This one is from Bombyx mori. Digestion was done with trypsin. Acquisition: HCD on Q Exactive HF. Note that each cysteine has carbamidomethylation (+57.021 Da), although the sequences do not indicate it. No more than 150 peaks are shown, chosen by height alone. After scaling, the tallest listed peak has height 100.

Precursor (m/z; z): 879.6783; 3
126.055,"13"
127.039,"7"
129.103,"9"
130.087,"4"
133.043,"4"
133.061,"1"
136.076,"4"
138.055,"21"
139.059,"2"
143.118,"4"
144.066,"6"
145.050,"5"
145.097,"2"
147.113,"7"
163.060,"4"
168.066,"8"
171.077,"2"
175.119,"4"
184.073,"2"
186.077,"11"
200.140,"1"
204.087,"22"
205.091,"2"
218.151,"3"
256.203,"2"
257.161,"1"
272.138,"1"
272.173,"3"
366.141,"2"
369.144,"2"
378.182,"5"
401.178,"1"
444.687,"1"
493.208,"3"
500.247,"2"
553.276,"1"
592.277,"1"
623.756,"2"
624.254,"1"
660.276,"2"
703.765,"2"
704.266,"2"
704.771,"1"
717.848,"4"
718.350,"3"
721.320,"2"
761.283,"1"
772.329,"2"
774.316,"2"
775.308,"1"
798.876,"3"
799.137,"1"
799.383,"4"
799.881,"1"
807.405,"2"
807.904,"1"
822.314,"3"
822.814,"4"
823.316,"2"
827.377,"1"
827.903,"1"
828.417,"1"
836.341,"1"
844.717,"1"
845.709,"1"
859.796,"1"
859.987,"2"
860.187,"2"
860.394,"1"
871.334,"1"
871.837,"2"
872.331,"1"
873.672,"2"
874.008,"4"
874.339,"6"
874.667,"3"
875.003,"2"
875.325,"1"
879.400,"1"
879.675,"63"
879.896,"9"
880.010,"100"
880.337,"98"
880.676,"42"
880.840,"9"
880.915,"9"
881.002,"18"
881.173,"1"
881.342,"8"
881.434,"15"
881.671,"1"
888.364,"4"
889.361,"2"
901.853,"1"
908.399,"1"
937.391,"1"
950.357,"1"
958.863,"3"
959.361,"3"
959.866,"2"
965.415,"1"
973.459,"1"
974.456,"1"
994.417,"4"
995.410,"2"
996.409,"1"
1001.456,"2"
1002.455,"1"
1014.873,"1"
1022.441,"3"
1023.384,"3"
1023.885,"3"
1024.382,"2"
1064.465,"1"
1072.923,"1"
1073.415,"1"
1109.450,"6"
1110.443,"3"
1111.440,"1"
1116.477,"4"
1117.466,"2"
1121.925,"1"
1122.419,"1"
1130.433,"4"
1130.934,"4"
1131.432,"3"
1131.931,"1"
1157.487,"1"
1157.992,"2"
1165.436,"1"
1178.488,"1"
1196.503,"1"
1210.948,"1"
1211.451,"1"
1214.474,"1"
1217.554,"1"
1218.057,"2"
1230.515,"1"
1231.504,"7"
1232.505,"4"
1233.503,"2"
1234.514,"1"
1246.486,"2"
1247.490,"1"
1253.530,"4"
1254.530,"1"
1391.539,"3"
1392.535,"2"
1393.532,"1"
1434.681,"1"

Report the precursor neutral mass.
Using (m/z − 1.00728) × 3, the mass is 2636.013 Da.

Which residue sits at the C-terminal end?
Lysine, symbol K.

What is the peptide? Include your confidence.
RDEVCNNIN(+0.98)DCHDGTDEVDCAK (0.99)

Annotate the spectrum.
129.103 → y1-H2O
130.087 → y1-NH3
133.043 → imm(C(cam))
147.113 → y1
200.140 → y2-H2O
218.151 → y2
272.138 → b2
378.182 → y3
401.178 → b3
444.687 → b7++
493.208 → y4
500.247 → b4
592.277 → y5
623.756 → y11++
624.254 → y11++ iso1
660.276 → b5
703.765 → y12++
704.266 → y12++ iso1
704.771 → y12++ iso2
721.320 → y6
761.283 → y13++
774.316 → b6
822.314 → b13++
822.814 → b13++ iso1
823.316 → b13++ iso2
836.341 → y7
871.334 → b7-NH3
872.331 → b7-NH3 iso1
873.672 → p-H2O+++
874.008 → p-NH3+++
874.339 → p-NH3+++ iso1
874.667 → p-NH3+++ iso2
875.003 → p-NH3+++ iso3
888.364 → b7
889.361 → b7 iso1
937.391 → y8
958.863 → b16++
959.361 → b16++ iso1
959.866 → b16++ iso2
973.459 → a8
974.456 → a8 iso1
994.417 → y9
1001.456 → b8
1002.455 → b8 iso1
1014.873 → b17-NH3++
1023.384 → b17++
1023.885 → b17++ iso1
1024.382 → b17++ iso2
1072.923 → b18++
1073.415 → b18++ iso1
1109.450 → y10
1116.477 → b9
1130.433 → b19++
1130.934 → b19++ iso1
1131.432 → b19++ iso2
1131.931 → b19++ iso3
1214.474 → b10-NH3
1231.504 → b10
1232.505 → b10 iso1
1233.503 → b10 iso2
1234.514 → b10 iso3
1391.539 → b11
1392.535 → b11 iso1
1393.532 → b11 iso2

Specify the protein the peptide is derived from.
Hemolin (A0A8R2R804), residues 337 to 358; the same sequence is also encoded elsewhere (other genes: 7).